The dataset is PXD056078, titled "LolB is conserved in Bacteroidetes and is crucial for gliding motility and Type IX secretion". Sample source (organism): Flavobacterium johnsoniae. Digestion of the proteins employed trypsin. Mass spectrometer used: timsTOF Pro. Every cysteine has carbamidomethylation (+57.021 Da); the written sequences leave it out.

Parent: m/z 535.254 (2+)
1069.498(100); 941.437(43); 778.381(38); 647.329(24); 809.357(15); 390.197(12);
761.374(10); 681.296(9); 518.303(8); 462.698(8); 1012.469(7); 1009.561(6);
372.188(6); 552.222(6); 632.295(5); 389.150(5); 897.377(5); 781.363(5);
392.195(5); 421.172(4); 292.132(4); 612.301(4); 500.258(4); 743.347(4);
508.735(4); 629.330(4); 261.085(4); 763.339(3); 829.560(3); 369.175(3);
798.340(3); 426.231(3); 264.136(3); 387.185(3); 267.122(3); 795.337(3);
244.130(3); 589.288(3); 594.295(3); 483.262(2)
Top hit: GAYMEKENK
Match probability: 99%
PTMs: none | Formula: C45H72N12O16S | Theoretical neutral mass: 1068.4910 Da | Intensity explained: 72% | Neutral mass: 1068.493 Da
Explained peaks:
1069.498(100) (prec+); 941.437(43) (y(7)+); 778.381(38) (y(6)+); 647.329(24) (y(5)+); 809.357(15) (b(7)+); 390.197(12) (y(3)+);
761.374(10) (?); 681.296(9) (?); 518.303(8) (y(4)+); 462.698(8) (?); 1012.469(7) (y(8)+); 1009.561(6) (?);
372.188(6) (y(3)-H2O+); 552.222(6) (b(5)+); 632.295(5) (?); 389.150(5) (?); 897.377(5) (?); 781.363(5) (a(7)+);
392.195(5) (?); 421.172(4) (?); 292.132(4) (b(3)+); 612.301(4) (?); 500.258(4) (?); 743.347(4) (?);
508.735(4) (?); 629.330(4) (y(5)-H2O+); 261.085(4) (?); 763.339(3) (?); 829.560(3) (?); 369.175(3) (?);
798.340(3) (?); 426.231(3) (?); 264.136(3) (a(3)+); 387.185(3) (?); 267.122(3) (?); 795.337(3) (?);
244.130(3) (y(2)-NH3+); 589.288(3) (?); 594.295(3) (?); 483.262(2) (?)